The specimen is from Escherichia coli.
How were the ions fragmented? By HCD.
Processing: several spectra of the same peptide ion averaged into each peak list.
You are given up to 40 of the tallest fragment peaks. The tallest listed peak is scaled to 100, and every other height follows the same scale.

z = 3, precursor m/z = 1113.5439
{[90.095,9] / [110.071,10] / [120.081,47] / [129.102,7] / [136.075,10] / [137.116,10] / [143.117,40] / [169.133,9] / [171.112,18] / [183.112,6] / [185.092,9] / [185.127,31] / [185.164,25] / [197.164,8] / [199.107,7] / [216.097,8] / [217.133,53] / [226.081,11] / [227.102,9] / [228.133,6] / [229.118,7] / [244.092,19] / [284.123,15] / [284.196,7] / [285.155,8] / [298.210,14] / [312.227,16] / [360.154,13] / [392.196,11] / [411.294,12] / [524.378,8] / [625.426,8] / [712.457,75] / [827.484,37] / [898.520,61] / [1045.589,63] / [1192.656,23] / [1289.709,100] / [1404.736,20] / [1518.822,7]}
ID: GINES[Acetyl]DM[Oxidation]VLMPDASTAVIDPFFADSTLIIR[Acetyl]
Confidence in the match: 35%
Competing matches: GINES[Acetyl]DMVLM[Oxidation]PDASTAVIDPFFADSTLIIR[Acetyl], probability 25%
The doubt is over which residue is modified.
Peaks accounted for for the first candidate:
| m/z | ion |
|---|---|
| 217.13 | y1 |
| 120.08 | imm(F) |
| 143.12 | a2 |
| 171.11 | b2 |
| 285.16 | b3 |